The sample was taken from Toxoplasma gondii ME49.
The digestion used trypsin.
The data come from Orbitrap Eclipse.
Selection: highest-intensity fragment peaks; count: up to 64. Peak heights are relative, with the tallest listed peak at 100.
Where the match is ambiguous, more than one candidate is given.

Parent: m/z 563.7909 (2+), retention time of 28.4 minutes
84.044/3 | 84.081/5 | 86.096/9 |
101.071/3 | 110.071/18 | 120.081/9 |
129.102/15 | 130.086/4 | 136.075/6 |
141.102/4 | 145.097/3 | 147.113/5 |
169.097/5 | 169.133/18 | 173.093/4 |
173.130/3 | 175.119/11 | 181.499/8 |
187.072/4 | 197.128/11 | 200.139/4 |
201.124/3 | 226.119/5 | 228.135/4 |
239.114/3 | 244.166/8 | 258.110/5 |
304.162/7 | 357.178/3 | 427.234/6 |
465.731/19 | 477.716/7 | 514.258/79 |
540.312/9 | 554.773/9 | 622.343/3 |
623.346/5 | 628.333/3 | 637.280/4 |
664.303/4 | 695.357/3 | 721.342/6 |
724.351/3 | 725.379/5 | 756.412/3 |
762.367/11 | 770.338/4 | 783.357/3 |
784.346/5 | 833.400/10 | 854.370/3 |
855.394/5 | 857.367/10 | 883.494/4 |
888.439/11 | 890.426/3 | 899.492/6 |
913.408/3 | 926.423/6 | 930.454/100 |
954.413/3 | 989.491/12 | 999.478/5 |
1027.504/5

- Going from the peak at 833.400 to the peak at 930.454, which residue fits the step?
  The observed gap, 97.054, agrees with the residue mass of proline (P), 97.053.

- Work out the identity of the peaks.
  175.119  y1 +R
304.162  y2 +E
762.367  y6
833.400  y7 +A
930.454  y8 +P
465.731  y8^2+
1027.504  y9 +P
514.258  y9^2+
197.128  b2 +VP
169.133  a2
141.102  int PA-CO
169.097  int PA
84.044  imm. E-H2O
86.096  imm. L/I

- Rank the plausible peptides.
  VPPASELEER
Match probability: 0.99